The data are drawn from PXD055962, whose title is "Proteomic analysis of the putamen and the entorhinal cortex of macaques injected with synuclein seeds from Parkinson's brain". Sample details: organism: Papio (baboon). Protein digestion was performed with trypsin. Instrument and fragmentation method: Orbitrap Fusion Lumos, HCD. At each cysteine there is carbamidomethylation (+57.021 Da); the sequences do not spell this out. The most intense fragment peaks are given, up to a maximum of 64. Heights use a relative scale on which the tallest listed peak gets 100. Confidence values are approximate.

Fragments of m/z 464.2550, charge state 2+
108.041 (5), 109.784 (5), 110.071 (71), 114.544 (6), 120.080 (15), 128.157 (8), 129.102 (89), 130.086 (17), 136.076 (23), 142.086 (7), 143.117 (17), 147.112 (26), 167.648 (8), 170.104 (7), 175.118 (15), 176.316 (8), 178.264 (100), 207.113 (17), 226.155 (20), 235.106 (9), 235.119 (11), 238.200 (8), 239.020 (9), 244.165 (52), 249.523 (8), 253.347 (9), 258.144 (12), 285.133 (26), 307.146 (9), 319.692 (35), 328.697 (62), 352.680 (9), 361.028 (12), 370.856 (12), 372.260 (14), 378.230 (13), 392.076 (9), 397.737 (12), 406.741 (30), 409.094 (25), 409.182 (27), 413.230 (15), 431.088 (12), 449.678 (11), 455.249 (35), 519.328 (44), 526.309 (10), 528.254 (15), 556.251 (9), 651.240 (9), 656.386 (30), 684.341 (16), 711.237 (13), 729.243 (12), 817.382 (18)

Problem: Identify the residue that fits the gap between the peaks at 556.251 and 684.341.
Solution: A gap of 128.090 fits lysine (K), residue mass 128.095.

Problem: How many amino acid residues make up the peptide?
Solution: Residues: 8.

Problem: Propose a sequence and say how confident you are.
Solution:
1. DGVHFKPK 0.99

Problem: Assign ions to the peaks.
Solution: 129.102 (y1-H2O); 110.071 (imm H); 328.697 (y5(2+)); 244.165 (y2); 519.328 (y4); 455.249 (prec-H2O(2+)); 406.741 (y7(2+)); 656.386 (y5); 409.182 (b4); 147.112 (y1); 285.133 (internal-HF); 226.155 (y2-H2O); 130.086 (y1-NH3); 684.341 (b6); 120.080 (imm F); 528.254 (a5); 413.230 (internal-HFK); 372.260 (y3); 378.230 (y6(2+)); 556.251 (b5)

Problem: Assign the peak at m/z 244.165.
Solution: m/z 244.165 is y2: the last 2 residues (PK), charge 1+.

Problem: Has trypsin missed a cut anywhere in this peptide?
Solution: None were missed.

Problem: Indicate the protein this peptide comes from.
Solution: Neural cell adhesion molecule L1 (L1CAM, A9CB47, Papio anubis), residues 139 to 146.